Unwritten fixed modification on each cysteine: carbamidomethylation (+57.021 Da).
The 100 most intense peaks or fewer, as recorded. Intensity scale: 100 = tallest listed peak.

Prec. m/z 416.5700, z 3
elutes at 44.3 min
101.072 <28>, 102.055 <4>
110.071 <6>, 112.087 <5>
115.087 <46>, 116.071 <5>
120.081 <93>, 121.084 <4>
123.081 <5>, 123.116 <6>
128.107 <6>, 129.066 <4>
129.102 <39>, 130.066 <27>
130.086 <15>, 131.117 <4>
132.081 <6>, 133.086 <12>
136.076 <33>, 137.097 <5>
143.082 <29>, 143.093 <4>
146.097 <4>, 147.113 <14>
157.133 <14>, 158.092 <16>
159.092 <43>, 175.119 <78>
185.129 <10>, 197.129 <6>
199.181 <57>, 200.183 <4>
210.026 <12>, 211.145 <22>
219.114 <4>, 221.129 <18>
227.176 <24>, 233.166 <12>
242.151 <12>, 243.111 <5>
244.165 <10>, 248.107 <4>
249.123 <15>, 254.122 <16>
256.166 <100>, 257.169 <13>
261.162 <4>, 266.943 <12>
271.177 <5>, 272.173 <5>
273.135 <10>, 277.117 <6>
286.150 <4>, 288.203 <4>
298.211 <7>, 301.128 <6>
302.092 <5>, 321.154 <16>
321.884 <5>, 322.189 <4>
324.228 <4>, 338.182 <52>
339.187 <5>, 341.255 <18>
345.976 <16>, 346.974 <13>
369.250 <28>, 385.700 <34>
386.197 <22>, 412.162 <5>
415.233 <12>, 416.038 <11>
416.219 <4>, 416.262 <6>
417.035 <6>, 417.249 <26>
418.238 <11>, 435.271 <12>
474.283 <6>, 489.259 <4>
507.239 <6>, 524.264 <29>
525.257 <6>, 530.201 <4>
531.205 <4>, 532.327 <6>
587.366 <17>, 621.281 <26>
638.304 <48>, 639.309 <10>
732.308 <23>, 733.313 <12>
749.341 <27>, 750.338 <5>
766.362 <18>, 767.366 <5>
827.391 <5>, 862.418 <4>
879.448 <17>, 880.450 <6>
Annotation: 175.119 [y1 +R], 338.182 [y2 +Y], 524.264 [y3 +W], 638.304 [y4 +N], 766.362 [y5 +Q], 879.448 [y6 +I], 143.082 [b2 +AA], 256.166 [b3 +L], 369.250 [b4 +I], 158.092 [y1-NH3], 321.154 [y2-NH3], 507.239 [y3-NH3], 254.122 [y3-NH3++], 621.281 [y4-NH3], 749.341 [y5-NH3], 862.418 [y6-NH3], 115.087 [a2], 341.255 [a4], 157.133 [int(AL-CO)], 185.129 [int(AL)], 199.181 [int(LI-CO)], 227.176 [int(LI)], 242.151 [int(IQ)], 273.135 [int(NW-CO)], 298.211 [int(ALI)], 301.128 [int(NW)], 101.072 [immonium Q], 112.087 [immonium R-NH3], 136.076 [immonium Y], 159.092 [immonium W], 200.183 [int(LI-CO) isotope], 257.169 [b3 isotope], 339.187 [y2 isotope], 639.309 [y4 isotope], 750.338 [y5-NH3 isotope], 767.366 [y5 isotope], 880.450 [y6 isotope]
Possible peptides:
  AALIIQNWYR, 99%
Chemical formula: C59H90N16O14
Calculated monoisotopic mass: 1246.6822 Da
Mass error: +4.7 ppm
Share of listed intensity explained: 56%
Cleavages seen: 8 of 9
Order not shown by the fragments: none

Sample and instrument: organism=Homo sapiens. Proteins were proteolysed with trypsin. How were the ions fragmented? By HCD.